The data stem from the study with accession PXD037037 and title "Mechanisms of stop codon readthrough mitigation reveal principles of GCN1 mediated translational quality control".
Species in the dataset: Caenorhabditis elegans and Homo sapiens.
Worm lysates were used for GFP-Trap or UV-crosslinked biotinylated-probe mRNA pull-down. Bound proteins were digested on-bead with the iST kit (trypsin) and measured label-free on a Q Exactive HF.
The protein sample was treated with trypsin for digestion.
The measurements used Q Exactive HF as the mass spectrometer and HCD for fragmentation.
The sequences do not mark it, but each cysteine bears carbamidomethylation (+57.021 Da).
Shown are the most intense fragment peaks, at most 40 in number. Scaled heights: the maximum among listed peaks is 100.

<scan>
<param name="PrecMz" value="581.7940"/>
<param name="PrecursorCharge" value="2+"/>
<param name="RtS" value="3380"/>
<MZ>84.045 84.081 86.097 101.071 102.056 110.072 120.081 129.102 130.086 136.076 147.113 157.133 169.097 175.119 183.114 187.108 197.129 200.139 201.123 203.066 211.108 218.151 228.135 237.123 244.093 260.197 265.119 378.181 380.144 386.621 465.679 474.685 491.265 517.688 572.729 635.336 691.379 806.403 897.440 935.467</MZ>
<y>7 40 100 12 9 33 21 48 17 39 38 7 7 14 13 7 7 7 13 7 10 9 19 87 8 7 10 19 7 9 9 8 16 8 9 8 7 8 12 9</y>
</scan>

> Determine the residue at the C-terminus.
It is lysine (K).

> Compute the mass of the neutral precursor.
1161.573 Da [(m/z − 1.00728) × 2].

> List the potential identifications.
INEDTVICAK, probability 99%

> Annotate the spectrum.
E-H2O immonium (84.05), K-NH3 immonium (84.08), L/I immonium (86.10), E immonium (102.06), y1-H2O (129.10), y1-NH3 (130.09), y1 (147.11), a2 (200.14), y2-NH3 (201.12), b2-NH3 (211.11), y2 (218.15), b2 (228.14), y3 (378.18), y4 (491.27), y6 (691.38), y7 (806.40)

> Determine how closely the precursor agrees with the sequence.
Referenced to the computed m/z of 581.7923, the error is +3.0 ppm.

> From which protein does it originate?
P-granule-associated protein deps-1 (deps-1, Q9N303, Caenorhabditis elegans), residues 419 to 428.